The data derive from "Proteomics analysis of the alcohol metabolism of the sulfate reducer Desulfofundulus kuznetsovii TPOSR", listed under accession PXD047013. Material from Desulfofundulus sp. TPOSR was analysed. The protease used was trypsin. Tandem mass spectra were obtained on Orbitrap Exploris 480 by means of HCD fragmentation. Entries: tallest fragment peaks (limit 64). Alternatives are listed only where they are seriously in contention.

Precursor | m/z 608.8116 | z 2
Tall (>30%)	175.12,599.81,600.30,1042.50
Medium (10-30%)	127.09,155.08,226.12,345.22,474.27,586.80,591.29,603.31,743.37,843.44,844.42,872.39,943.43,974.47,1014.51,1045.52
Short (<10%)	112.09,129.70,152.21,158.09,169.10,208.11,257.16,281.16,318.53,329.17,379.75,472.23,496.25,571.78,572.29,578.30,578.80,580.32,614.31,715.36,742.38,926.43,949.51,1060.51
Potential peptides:
1) GPAMTREEAVR - 0.99
Modifications: none | Chemical formula: C49H85N17O17S | Calculated monoisotopic mass: 1215.6030 Da | Intensity explained: 86% | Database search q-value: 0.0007 | Protein match: Nicotinate-nucleotide--dimethylbenzimidazole phosphoribosyltransferase (cobT, A0A1M6EZJ1) | Measured neutral mass: 1215.609 Da | Order not shown by the fragments: G1-P2, M4-R6
Peak labels: R-NH3 immonium (112.09), a2 (127.09), b2 (155.08), y1-NH3 (158.09), internal PA (169.10), y1 (175.12), b3-H2O (208.11), b3 (226.12), y2-NH3 (257.16), y3 (345.22), b9^2 (472.23), y4 (474.27), y8^2 (496.25), y10-NH3^2 (571.78), prec-H2O^2 (599.81), prec-NH3^2 (600.30), y5 (603.31), b6 (614.31), a7 (715.36), y6-NH3 (742.38), b7 (743.37), y7-NH3 (843.44), b8 (872.39), b9 (943.43), y8-NH3 (974.47), a10 (1014.51), b10 (1042.50), y9-NH3 (1045.52)